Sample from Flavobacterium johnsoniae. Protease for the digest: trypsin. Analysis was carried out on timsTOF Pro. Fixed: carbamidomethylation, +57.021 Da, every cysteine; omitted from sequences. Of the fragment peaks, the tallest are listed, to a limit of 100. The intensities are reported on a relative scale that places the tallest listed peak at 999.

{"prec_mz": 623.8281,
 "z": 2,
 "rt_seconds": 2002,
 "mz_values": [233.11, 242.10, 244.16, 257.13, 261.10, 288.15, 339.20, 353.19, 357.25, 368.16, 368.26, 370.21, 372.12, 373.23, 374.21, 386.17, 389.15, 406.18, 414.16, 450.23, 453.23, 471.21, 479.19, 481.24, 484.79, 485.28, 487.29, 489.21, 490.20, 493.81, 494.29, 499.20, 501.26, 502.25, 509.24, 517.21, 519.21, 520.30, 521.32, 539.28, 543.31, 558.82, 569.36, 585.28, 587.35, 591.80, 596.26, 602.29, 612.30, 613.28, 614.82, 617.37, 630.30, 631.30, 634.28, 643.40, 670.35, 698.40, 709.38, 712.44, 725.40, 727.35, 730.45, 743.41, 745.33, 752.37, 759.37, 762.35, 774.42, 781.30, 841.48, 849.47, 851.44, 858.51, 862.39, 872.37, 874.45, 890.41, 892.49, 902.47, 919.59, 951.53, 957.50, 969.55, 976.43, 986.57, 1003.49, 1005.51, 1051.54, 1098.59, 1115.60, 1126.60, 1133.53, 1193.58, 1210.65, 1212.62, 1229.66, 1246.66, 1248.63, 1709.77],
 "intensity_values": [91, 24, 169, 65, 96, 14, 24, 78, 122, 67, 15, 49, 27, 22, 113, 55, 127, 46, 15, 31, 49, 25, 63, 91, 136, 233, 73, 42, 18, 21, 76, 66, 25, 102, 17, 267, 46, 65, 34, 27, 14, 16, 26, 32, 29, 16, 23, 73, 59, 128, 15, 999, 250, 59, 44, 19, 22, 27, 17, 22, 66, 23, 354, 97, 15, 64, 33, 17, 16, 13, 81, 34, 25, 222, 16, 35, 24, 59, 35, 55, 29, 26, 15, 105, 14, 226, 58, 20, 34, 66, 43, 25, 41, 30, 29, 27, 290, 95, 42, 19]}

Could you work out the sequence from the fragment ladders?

With m/z 623.8281 and charge 2+, the precursor has a neutral mass of 1245.642 Da.

The y series is read from the C-terminus and starts from water plus a proton (19.018):
y2 244.16: +225.14 = a gap, perhaps K + P
y3 357.25: +113.09 = L/I
y5 617.37: +260.12 = a gap, perhaps L/I + M(+15.99), or P + Y
y6 730.45: +113.08 = L/I
y7 858.51: +128.06 = Q
y8 986.57: +128.06 = Q
y9 1115.60: +129.03 = E
Mass difference, last y ion to MH+: 131.05 = M

b series, reading in from the N-terminus, initial value a proton (1.007):
b? 389.15: +388.14 = an unassigned stretch
b? 517.21: +128.06 = Q
b? 630.30: +113.09 = L/I
b? 727.35: +97.05 = P
b? 890.41: +163.06 = Y
b? 1003.49: +113.08 = L/I
Whole peptide (MH+, less water) minus the last b ion: 225.15 = a gap, perhaps K + P

Reading, N- to C-terminus: MEQQLPYL<gap 225.14> (unresolved stretches are given as masses). Mass does not tell L from I, so L stands for either.

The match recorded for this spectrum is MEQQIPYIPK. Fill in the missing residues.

PK accounts for the 225.14 gap (calc. 225.148).
The peptide's calculated mass is 1245.643 Da.

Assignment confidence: 0.99
Matched peaks:
- 617.37: y5
- 730.45: y6
- 517.21: b4
- 630.30: b5
- 485.28: y8-17(2+)
- 986.57: y8
- 858.51: y7
- 244.16: y2
- 389.15: b3
- 357.25: y3
- 374.21: int(IPY)
- 969.55: y8-17
- 841.48: y7-17
- 368.16: int(EQQ-18)
- 499.20: b4-18
- 1098.59: y9-17
- 890.41: b7
- 1003.49: b8
- 386.17: int(EQQ)
- 370.21: int(QQI)
- 1115.60: y9
- 489.21: a4
- 372.12: b3-17
- 339.20: int(QIP)
- 727.35: b6
- 614.82: precursor-18(2+)